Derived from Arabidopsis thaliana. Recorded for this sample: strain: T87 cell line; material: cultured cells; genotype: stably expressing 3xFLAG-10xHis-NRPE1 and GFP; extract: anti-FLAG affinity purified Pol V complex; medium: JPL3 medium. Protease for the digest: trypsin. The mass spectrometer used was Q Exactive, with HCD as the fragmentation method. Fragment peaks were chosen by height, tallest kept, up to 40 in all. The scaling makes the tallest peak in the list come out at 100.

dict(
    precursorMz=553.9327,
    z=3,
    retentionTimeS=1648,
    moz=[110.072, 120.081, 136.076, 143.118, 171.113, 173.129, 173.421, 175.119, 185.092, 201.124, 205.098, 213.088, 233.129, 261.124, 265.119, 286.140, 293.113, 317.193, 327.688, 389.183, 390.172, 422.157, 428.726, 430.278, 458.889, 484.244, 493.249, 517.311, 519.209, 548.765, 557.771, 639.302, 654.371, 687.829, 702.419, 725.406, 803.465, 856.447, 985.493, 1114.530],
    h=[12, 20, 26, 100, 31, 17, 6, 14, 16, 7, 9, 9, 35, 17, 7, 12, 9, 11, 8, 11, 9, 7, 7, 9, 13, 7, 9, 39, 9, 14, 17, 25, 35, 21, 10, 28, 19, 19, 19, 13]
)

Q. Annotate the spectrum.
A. 175.119 [y1]; 317.193 [y3]; 430.278 [y4]; 517.311 [y5]; 654.371 [y6]; 327.688 [y6²⁺]; 725.406 [y7]; 856.447 [y8]; 428.726 [y8²⁺]; 985.493 [y9]; 493.249 [y9²⁺]; 1114.530 [y10]; 557.771 [y10²⁺]; 639.302 [y11²⁺]; 687.829 [y12²⁺]; 458.889 [y12³⁺]; 171.113 [b2]; 286.140 [b3]; 484.244 [y9-H2O²⁺]; 548.765 [y10-H2O²⁺]; 143.118 [a2]; 173.129 [internal-SI-CO]; 185.092 [internal-DP-CO]; 201.124 [internal-SI]; 213.088 [internal-DP]; 233.129 [internal-PY-CO]; 261.124 [internal-PY]; 265.119 [internal-YE-CO]; 293.113 [internal-YE]; 422.157 [internal-YEE]; 519.209 [internal-PYEE]; 110.072 [imm(H)]; 136.076 [imm(Y)]

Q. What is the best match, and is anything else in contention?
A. GLDPYEEMAHSIAAR, 0.99